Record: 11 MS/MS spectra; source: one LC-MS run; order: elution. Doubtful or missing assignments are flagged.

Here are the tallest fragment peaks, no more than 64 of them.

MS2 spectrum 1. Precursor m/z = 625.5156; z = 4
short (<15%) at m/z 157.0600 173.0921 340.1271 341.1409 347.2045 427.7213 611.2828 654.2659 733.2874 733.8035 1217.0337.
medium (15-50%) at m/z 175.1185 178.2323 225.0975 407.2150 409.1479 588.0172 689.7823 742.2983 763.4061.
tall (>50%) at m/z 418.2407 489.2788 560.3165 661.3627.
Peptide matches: {"HSDS[Phospho]GSDSKHDATASSSTTAAATAR": "about even", "HSDSGSDS[Phospho]KHDATASSSTTAAATAR": "less likely", "HSDSGS[Phospho]DSKHDATASSSTTAAATAR": "less likely", "HSDSGSDSKHDAT[Phospho]ASSSTTAAATAR": "less likely"}
Localization is not certain.
Organism: Mus musculus | Measured neutral mass: 2498.033 Da
Peak labels (first sequence): [(489.2788, "y5"), (560.3165, "y6"), (418.2407, "y4"), (661.3627, "y7"), (225.0975, "b2"), (689.7823, "b14-H3PO4^2"), (409.1479, "b4-H3PO4"), (175.1185, "y1"), (340.1271, "b3"), (347.2045, "y3"), (654.2659, "b13-H3PO4^2"), (173.0921, "internal AT")]

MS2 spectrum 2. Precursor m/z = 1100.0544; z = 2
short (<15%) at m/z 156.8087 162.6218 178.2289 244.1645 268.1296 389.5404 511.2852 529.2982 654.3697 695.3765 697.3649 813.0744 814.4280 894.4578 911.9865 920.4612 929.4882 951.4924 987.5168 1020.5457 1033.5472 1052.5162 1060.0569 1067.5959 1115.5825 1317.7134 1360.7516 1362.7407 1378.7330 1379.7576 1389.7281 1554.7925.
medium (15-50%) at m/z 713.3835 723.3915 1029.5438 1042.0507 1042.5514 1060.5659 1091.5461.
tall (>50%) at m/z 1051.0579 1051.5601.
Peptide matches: {"AQGQIRS[Phospho]PTKTHTPSPTSPK": "highly likely"}
Organism: Mus musculus | Measured neutral mass: 2198.094 Da
Peak labels: [(1051.5601, "parent-H3PO4^2 13C"), (1051.0579, "parent-H3PO4^2"), (713.3835, "y7"), (723.3915, "b7-H3PO4"), (1091.5461, "parent-NH3^2"), (529.2982, "y5"), (654.3697, "b6"), (244.1645, "y2"), (1378.7330, "y13"), (951.4924, "y9"), (814.4280, "y8"), (695.3765, "y7-H2O"), (929.4882, "b18-H3PO4^2"), (511.2852, "y5-H2O")]

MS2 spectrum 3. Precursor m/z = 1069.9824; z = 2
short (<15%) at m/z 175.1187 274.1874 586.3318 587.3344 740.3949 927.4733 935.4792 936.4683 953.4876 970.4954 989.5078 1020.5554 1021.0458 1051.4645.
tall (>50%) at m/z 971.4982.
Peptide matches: {"GGHGAINSPSAPDAS[Phospho]PPHHPR": "less likely", "GGHGAINS[Phospho]PSAPDASPPHHPR": "less likely", "GGHGAINSPS[Phospho]APDASPPHHPR": "less likely"}
Localization is not certain.
Measured neutral mass: 2137.950 Da
Peak labels (first sequence): [(175.1187, "y1"), (740.3949, "y6")]

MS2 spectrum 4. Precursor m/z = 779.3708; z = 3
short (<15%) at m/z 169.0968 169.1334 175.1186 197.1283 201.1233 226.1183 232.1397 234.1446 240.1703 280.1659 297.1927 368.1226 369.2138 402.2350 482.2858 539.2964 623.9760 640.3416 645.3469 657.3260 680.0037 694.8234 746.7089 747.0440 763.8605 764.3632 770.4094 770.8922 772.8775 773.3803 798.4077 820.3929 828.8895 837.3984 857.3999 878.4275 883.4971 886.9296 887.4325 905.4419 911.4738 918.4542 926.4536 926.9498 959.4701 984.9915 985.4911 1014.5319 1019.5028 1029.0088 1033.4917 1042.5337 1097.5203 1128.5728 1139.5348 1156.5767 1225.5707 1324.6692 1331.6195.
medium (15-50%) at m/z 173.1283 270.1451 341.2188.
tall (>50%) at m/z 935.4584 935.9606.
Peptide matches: {"TVS[Phospho]VPVEGRPHGEHEYHLGR": "almost certain"}
Organism: Mus musculus | Measured neutral mass: 2335.091 Da
Peak labels: [(935.9606, "y16^2 13C"), (935.4584, "y16^2"), (270.1451, "b3-H3PO4"), (173.1283, "a2"), (926.9498, "y16-NH3^2"), (1019.5028, "y18-H3PO4^2"), (773.3803, "y13^2 13C"), (772.8775, "y13^2"), (1331.6195, "y11"), (201.1233, "b2"), (369.2138, "b4-H3PO4"), (837.3984, "y14^2"), (887.4325, "y15^2 13C"), (645.3469, "y5"), (985.4911, "y17^2 13C"), (886.9296, "y15^2"), (747.0440, "parent-H3PO4^3 13C"), (539.2964, "internal PVEGR"), (984.9915, "y17^2"), (175.1186, "y1"), (368.1226, "b3"), (169.1334, "internal VP-CO"), (1097.5203, "y9"), (926.4536, "y16-H2O^2"), (828.8895, "y14-NH3^2"), (764.3632, "y13-NH3^2"), (482.2858, "y4"), (197.1283, "internal VP"), (232.1397, "y2"), (878.4275, "y15-NH3^2"), (746.7089, "parent-H3PO4^3")]
Another precursor seems to contribute: RPISADSAIMNPASK, charge 2, m/z 779.41; its peaks: y2 234.1446, y4 402.2350, b6 640.3416, b8 798.4077, y10 1033.4917, b10 1042.5337, b11 1156.5767, b13 1324.6692

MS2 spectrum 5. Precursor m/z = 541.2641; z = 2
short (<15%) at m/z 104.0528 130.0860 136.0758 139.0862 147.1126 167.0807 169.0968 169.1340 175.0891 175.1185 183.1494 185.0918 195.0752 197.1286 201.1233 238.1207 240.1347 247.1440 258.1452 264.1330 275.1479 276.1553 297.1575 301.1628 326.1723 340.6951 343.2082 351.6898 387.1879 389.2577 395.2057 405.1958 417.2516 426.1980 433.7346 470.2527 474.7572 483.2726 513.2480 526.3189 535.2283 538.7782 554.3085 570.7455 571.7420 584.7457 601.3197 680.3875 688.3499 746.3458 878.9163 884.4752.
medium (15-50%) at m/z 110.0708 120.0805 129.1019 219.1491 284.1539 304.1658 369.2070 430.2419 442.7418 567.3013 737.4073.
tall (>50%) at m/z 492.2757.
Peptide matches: {"VFGLHSVS[Phospho]R": "more likely than not", "VFGLHS[Phospho]VSR": "less likely"}
Localization is not certain.
Organism: Mus musculus | Measured neutral mass: 1080.514 Da
Peak labels (first sequence): [(492.2757, "parent-H3PO4^2"), (442.7418, "y8-H3PO4^2"), (737.4073, "y7-H3PO4"), (567.3013, "y5-H3PO4"), (284.1539, "y5-H3PO4^2"), (110.0708, "immonium H"), (219.1491, "a2"), (369.2070, "y7-H3PO4^2"), (430.2419, "y4-H3PO4"), (304.1658, "b3"), (120.0805, "immonium F"), (884.4752, "y8-H3PO4"), (247.1440, "b2"), (175.1185, "y1"), (340.6951, "y6-H3PO4^2"), (554.3085, "b5"), (389.2577, "a4"), (343.2082, "y3-H3PO4"), (680.3875, "y6-H3PO4"), (395.2057, "internal GLHS"), (417.2516, "b4")]

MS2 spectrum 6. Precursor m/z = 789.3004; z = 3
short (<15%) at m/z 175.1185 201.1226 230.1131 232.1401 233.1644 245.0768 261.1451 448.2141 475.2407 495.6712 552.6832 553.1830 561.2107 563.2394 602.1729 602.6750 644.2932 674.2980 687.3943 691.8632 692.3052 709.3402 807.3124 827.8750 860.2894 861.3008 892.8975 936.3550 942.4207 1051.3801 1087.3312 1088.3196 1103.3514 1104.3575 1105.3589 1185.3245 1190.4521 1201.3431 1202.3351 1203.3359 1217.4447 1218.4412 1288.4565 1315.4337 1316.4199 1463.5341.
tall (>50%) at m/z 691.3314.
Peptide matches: {"FLESAAADVS[Phospho]DEDEDEDTDGR": "more likely than not", "FLES[Phospho]AAADVSDEDEDEDTDGR": "less likely"}
Localization is not certain.
Organism: Mus musculus | Measured neutral mass: 2364.879 Da
Peak labels (first sequence): [(233.1644, "a2"), (807.3124, "y7"), (448.2141, "y4"), (232.1401, "y2"), (1051.3801, "y9"), (563.2394, "y5"), (175.1185, "y1"), (936.3550, "y8"), (1463.5341, "y13-H3PO4")]

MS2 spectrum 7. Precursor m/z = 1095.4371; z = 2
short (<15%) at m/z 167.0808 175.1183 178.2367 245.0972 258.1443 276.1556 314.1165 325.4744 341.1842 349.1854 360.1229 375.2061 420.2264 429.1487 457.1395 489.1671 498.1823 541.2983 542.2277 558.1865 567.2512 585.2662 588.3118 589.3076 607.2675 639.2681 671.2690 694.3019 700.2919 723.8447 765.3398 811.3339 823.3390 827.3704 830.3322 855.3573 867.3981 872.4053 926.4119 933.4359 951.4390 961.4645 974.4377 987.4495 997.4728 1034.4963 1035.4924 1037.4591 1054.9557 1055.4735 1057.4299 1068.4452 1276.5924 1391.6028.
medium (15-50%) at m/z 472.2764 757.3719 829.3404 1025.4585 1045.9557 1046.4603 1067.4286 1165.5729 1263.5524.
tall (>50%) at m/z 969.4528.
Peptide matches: {"ASLS[Phospho]PM[Oxidation]DEPVPDSES[Phospho]PVEK": "highly likely", "AS[Phospho]LSPM[Oxidation]DEPVPDSES[Phospho]PVEK": "less likely"}
Localization is not certain.
Organism: Mus musculus | Measured neutral mass: 2188.860 Da
Peak labels (first sequence): [(969.4528, "y9-H3PO4"), (1165.5729, "y11-H3PO4"), (1067.4286, "y9"), (472.2764, "y4"), (829.3404, "b8-H3PO4"), (757.3719, "y7-H3PO4"), (1263.5524, "y11"), (1025.4585, "b10-H3PO4"), (489.1671, "internal PM[Oxidation]DE"), (855.3573, "y7"), (276.1556, "y2"), (258.1443, "y2-H2O"), (541.2983, "y5-H3PO4"), (700.2919, "b7-H3PO4"), (360.1229, "internal PM[Oxidation]D"), (872.4053, "y8-H3PO4"), (245.0972, "internal PM[Oxidation]"), (827.3704, "y15-H3PO4^2"), (585.2662, "b6-H3PO4"), (341.1842, "b4-H3PO4")]

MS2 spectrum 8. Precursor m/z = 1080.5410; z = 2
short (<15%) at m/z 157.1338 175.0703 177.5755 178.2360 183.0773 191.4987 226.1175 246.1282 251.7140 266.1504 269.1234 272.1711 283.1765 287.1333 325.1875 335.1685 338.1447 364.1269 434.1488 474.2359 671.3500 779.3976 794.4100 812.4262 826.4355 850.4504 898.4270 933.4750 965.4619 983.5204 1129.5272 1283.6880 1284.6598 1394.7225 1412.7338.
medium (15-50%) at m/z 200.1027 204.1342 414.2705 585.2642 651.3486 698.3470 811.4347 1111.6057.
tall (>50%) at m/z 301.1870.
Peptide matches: {"AQSVS[Phospho]PVQATPSGGSAQLLPGK": "highly likely"}
Organism: Mus musculus | Measured neutral mass: 2159.067 Da
Peak labels: [(301.1870, "y3"), (1111.6057, "y12"), (414.2705, "y4"), (651.3486, "b7-H3PO4"), (200.1027, "b2"), (204.1342, "y2"), (779.3976, "b8-H3PO4"), (1283.6880, "y14"), (325.1875, "internal PVQ"), (287.1333, "b3"), (1394.7225, "y15-NH3"), (364.1269, "internal VS[Phospho]P"), (269.1234, "b3-H2O"), (283.1765, "y3-H2O"), (183.0773, "b2-NH3")]

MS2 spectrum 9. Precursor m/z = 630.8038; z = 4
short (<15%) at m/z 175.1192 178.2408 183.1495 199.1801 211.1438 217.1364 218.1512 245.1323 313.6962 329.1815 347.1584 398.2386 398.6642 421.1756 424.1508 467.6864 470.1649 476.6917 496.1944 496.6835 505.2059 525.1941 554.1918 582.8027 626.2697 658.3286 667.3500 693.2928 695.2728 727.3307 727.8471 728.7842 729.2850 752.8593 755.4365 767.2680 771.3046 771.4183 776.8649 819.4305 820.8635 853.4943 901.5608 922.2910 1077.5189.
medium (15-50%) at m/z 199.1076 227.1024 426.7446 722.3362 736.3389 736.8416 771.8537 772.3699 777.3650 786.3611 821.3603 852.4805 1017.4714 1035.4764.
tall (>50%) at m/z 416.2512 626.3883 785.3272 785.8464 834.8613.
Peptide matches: {"KGS[Phospho]SEESVDEDRGLVPEPLPTAK": "less likely", "KGSS[Phospho]EESVDEDRGLVPEPLPTAK": "less likely", "KGSSEES[Phospho]VDEDRGLVPEPLPTAK": "less likely"}
Localization is not certain.
Organism: Mus musculus | Measured neutral mass: 2519.186 Da
Peak labels (first sequence): [(626.3883, "y6"), (416.2512, "y4"), (834.8613, "b15^2"), (785.3272, "b14^2"), (786.3611, "b8-H3PO4"), (736.8416, "b14-H3PO4^2 13C"), (736.3389, "b14-H3PO4^2"), (426.7446, "y8^2"), (852.4805, "y8"), (313.6962, "y6^2"), (729.2850, "b13^2 13C"), (398.2386, "y4-H2O"), (728.7842, "b13^2"), (755.4365, "y7"), (767.2680, "b7-H2O"), (218.1512, "y2")]

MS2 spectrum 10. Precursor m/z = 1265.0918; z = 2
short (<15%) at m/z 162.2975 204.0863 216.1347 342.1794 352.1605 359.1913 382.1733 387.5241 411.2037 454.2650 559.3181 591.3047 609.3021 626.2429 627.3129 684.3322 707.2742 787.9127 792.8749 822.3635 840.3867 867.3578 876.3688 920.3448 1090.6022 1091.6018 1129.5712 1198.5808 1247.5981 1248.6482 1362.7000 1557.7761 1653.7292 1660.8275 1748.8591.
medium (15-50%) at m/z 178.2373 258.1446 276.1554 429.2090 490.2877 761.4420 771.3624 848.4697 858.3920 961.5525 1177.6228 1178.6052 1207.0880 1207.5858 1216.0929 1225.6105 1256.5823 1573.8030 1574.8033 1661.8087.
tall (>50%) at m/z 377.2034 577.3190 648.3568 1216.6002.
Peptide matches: {"SSKGS[Phospho]PTGSSPNNASELSLASLTEK": "more likely than not", "SS[Phospho]KGSPTGSSPNNASELSLASLTEK": "less likely", "S[Phospho]SKGSPTGSSPNNASELSLASLTEK": "less likely"}
Localization is not certain.
Organism: Mus musculus | Measured neutral mass: 2528.169 Da
Peak labels (first sequence): [(577.3190, "y5"), (377.2034, "y3"), (648.3568, "y6"), (429.2090, "b5-H3PO4"), (848.4697, "y8"), (1574.8033, "y15 13C"), (1216.0929, "parent-H3PO4^2"), (1177.6228, "y11"), (1573.8030, "y15"), (761.4420, "y7"), (1256.5823, "parent-NH3^2"), (258.1446, "y2-H2O"), (858.3920, "b10-H3PO4"), (276.1554, "y2"), (771.3624, "b9-H3PO4"), (490.2877, "y4"), (961.5525, "y9"), (684.3322, "b8-H3PO4"), (1091.6018, "y10 13C"), (627.3129, "b7-H3PO4"), (1248.6482, "y12"), (707.2742, "b7-H2O"), (1090.6022, "y10"), (876.3688, "b18-NH3^2"), (1660.8275, "y16"), (1362.7000, "y13"), (342.1794, "b4-H2O"), (559.3181, "y5-H2O"), (216.1347, "internal SK"), (359.1913, "y3-H2O")]

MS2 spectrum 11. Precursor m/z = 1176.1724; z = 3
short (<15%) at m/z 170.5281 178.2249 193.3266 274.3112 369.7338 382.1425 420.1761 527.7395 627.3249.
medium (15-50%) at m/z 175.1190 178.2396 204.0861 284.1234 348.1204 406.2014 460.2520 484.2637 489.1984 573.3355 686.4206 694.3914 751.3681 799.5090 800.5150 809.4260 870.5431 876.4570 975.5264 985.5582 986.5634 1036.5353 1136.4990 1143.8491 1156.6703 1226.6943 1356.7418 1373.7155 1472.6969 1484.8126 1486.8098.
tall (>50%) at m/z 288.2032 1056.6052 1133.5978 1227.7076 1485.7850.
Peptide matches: {"[Acetyl]-VDYS[Phospho]VWDHIEVSDDEDETHPNIDTASLFR": "about even", "[Acetyl]-VDYSVWDHIEVSDDEDET[Phospho]HPNIDTASLFR": "less likely", "[Acetyl]-VDYSVWDHIEVS[Phospho]DDEDETHPNIDTASLFR": "less likely"}
Localization is not certain.
Organism: Mus musculus | Measured neutral mass: 3525.495 Da
Peak labels (first sequence): [(1133.5978, "y10"), (694.3914, "y6"), (175.1190, "y1"), (489.1984, "b4-H3PO4"), (1036.5353, "y9"), (1136.4990, "y20-H2O^2"), (809.4260, "y7"), (420.1761, "b3"), (627.3249, "y11-NH3^2")]

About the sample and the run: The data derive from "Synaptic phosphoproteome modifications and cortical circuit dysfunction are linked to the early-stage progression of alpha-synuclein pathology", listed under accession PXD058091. The specimen is from Mus musculus. The digest was prepared with trypsin. Recorded with HCD fragmentation (instrument: Orbitrap Fusion Lumos).